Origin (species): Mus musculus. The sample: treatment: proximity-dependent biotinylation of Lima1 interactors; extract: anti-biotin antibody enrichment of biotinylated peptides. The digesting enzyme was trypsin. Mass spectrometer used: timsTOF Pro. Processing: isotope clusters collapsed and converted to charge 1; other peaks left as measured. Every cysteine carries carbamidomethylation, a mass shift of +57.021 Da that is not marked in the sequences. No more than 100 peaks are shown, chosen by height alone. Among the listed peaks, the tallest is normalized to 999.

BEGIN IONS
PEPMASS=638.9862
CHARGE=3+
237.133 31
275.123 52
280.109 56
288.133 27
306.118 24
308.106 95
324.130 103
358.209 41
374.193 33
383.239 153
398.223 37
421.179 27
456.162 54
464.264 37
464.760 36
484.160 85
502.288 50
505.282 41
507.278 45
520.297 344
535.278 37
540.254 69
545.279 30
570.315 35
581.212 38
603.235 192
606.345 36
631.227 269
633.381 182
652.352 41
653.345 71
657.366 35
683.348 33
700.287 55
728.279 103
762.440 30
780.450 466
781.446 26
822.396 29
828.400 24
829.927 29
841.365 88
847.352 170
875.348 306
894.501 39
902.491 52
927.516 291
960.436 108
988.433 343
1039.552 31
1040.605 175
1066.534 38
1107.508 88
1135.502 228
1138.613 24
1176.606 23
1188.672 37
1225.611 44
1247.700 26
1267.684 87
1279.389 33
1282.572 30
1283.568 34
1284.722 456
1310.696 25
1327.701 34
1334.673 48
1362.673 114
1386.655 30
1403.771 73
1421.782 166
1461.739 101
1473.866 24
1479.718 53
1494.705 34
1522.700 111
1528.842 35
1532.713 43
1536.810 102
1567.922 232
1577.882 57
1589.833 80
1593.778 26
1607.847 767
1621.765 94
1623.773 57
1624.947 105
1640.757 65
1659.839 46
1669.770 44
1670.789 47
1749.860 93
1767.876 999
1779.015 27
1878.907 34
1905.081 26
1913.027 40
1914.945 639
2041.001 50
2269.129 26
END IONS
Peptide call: FCADHPFLFFIHHVK, almost certain, 99%
Molecular formula: C94H127N23O19S | Theoretical neutral mass: 1913.9399 Da | Precursor error: -1.6 ppm | Explained intensity: 73% | Residues whose order the peaks leave open: V14-K15
Explained peaks:
ion	m/z
int(HV)	237.13
int(HH)	275.12
a2	280.11
b2	308.11
int(ADH)	324.13
int(PFL)	358.21
int(HHV)	374.19
y3	383.24
int(ADHP)	421.18
y7^2	464.26
int(CADH)	484.16
y4-18	502.29
int(PFLF)	505.28
y4	520.30
int(FIHH)	535.28
a5	603.24
b5	631.23
y5	633.38
int(PFLFF)	652.35
a6	700.29
b6	728.28
y6	780.45
a7	847.35
b7	875.35
y7	927.52
a8	960.44
b8	988.43
y8	1040.61
a9	1107.51
b9	1135.50
b10	1282.57
b10 M+1	1283.57
y10	1284.72
y11	1421.78
b12	1532.71
y12	1536.81
y13-18	1589.83
y13	1607.85
b13	1669.77
y14-18	1749.86
y14	1767.88
precursor	1914.95